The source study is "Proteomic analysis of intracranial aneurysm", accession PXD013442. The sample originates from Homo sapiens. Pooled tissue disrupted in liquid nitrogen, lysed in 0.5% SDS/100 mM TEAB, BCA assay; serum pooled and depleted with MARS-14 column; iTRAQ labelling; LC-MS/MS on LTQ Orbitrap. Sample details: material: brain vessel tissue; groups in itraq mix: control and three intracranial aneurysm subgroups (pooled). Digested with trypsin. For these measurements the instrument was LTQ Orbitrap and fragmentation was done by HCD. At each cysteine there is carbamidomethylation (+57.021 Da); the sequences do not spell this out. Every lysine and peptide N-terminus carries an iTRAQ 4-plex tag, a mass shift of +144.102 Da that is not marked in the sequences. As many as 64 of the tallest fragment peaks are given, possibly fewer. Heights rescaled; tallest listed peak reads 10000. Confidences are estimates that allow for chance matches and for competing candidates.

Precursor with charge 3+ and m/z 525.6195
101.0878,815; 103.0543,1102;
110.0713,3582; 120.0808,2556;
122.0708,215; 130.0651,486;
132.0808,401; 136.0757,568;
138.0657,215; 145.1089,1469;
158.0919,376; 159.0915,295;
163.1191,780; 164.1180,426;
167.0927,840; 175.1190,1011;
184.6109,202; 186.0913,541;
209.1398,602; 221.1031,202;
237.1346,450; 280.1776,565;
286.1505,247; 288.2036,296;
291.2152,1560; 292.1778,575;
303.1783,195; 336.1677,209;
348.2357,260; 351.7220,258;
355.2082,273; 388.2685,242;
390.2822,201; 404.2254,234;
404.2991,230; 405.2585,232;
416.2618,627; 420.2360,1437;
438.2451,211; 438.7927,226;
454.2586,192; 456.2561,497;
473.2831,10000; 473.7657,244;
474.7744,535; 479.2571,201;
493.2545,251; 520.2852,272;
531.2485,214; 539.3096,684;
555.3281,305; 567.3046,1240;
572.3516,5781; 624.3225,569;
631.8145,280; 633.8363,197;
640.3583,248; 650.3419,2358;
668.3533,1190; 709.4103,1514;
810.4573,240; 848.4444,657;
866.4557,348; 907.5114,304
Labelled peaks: y_1 175.1190 | y_2 303.1783 | y_3 416.2618 | y_4 473.2831 | y_5 572.3516 | y_6 709.4103 | y_6++ 355.2082 | y_7 810.4573 | y_8 907.5114 | y_8++ 454.2586 | b_1 292.1778 | b_2 420.2360 | b_3 567.3046 | b_4 668.3533 | b_6 866.4557 | y_1-NH3 158.0919 | y_2-NH3 286.1505 | y_4-NH3 456.2561 | y_5-NH3 555.3281 | y_11-NH3++ 633.8363 | b_4-H2O 650.3419 | b_6-H2O 848.4444 | b_7-H2O++ 493.2545 | a_3 539.3096 | a_4 640.3583 | internal HV-CO 209.1398 | internal HV 237.1346 | internal PTH 336.1677 | imm(H) 110.0713 | imm(F) 120.0808 | whole tag 145.1089
Suggested sequence: FQFTPTHVGLQR
Posterior probability: 99%
Modified residues: only the fixed ones
Theoretical neutral mass: 1573.8487 Da
Precursor error: -7.6 ppm
Explained intensity: 74%
Backbone bonds with an ion: 11 of 11
Protein: Protein 4.2 (EPB42, P16452)
Species: Homo sapiens